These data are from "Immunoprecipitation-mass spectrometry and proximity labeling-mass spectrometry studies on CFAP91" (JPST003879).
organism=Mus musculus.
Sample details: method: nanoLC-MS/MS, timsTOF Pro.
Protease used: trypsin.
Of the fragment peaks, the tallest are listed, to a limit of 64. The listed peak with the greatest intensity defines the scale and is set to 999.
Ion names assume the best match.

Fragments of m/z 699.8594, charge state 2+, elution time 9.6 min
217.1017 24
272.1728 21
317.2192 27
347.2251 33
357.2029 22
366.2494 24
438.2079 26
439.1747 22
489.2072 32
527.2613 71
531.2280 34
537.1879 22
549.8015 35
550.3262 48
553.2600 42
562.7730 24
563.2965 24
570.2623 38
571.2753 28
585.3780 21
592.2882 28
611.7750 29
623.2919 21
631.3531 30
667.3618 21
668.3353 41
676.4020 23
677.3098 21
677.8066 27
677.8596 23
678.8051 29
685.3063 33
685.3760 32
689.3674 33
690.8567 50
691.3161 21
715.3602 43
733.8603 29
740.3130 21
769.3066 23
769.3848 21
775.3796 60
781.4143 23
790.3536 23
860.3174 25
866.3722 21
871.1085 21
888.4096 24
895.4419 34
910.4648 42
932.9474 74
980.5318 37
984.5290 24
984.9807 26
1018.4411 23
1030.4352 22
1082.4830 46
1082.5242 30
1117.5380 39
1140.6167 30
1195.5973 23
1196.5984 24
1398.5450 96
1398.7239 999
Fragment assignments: y3 317.2192 | y7 715.3602 | y9 984.5290 | b4 571.2753 | b6 781.4143 | b7 910.4648 | b9 1082.5242 | b10 1195.5973 | p-18^2 690.8567 | p 1398.7239 | b10 iso1 1196.5984
ID: (cam)-EDLRLPEGDLGK
Posterior probability: 20%
Also possible: ED(cam)LRLPEGDLGK (prob. 10%); E(cam)DLRLPEGDLGK (prob. 5%)